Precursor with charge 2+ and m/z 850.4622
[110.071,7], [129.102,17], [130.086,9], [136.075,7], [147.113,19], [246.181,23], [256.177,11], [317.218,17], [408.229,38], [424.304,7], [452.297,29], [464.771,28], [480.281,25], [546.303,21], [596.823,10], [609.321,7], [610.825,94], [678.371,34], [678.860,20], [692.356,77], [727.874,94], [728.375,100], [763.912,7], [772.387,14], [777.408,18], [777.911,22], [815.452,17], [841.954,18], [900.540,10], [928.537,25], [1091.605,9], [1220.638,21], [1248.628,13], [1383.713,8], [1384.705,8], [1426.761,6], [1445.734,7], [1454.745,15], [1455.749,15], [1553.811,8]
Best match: RVPVPEHIYEYAVK
Confidence: 99%
Other possibilities: none in contention
Calculated mass: 1698.9093 Da
Bonds covered: 9 of 13
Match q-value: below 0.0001
Source protein: ATPase associated with various cellular activities AAA_3 (Amuc_2119, B2UPQ0)
Protein positions: 232-245
Measured neutral mass: 1698.910 Da
Peak assignments: 110.071: imm(H) | 129.102: y1-H2O | 130.086: y1-NH3 | 136.075: imm(Y) | 147.113: y1 | 246.181: y2 | 256.177: b2 | 317.218: y3 | 408.229: b7^2 | 424.304: a4 | 452.297: b4 | 464.771: b8^2 | 480.281: y4 | 546.303: b9^2 | 609.321: y5 | 610.825: b10^2 | 692.356: b11^2 | 727.874: b12^2 | 728.375: b12^2+i | 772.387: y6 | 777.408: b13^2 | 777.911: b13^2+i | 815.452: b7 | 841.954: parent-NH3^2 | 900.540: a8 | 928.537: b8 | 1091.605: b9 | 1220.638: b10 | 1248.628: y10 | 1383.713: b11 | 1384.705: b11+i | 1454.745: b12 | 1455.749: b12+i | 1553.811: b13

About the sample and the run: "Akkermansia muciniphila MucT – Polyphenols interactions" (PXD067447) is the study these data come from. Taxon: Akkermansia muciniphila ATCC BAA-835. Sample details: strain: MucT (ATCC BAA-835); material: cells; medium: basal medium; treatment: vehicle control; time: 21 h. Enzymatic digestion was performed using trypsin. Instrument: Orbitrap Exploris 480, HCD.